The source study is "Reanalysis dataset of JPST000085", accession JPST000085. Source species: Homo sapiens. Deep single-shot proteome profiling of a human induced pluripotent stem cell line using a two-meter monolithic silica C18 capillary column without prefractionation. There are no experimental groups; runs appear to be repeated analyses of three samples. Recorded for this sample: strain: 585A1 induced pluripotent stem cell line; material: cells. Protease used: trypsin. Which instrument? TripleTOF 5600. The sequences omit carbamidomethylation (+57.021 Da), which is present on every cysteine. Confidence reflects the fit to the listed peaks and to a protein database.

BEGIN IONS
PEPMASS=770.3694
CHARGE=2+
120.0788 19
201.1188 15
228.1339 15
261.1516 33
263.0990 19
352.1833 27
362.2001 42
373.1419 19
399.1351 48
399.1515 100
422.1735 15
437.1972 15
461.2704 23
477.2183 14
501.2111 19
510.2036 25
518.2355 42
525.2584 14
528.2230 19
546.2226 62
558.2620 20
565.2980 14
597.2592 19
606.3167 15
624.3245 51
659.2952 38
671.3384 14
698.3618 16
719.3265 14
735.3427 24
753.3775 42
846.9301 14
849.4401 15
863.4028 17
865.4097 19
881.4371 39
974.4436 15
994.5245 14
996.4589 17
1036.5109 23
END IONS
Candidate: (-17.03)-QTADFLQEYVTNK
Confidence: 0.99
PTMs: cyclisation to pyroglutamate on the N-terminus; Calculated monoisotopic mass: 1538.7253 Da; Error: -0.7 ppm; Matched intensity: 47%; Bond coverage: 8 of 12; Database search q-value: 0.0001; Source protein: A-kinase anchor protein 8-like (AKAP8L, Q9ULX6); Location: 427-439; Measured neutral mass: 1538.724 Da; Order taken from the database: Q1-D4, N12-K13
Peak assignments:
120.0788 → immonium F
261.1516 → y2
362.2001 → y3
399.1515 → b4
461.2704 → y4
546.2226 → b5
606.3167 → y5-H2O
624.3245 → y5
659.2952 → b6
753.3775 → y6
881.4371 → y7
994.5245 → y8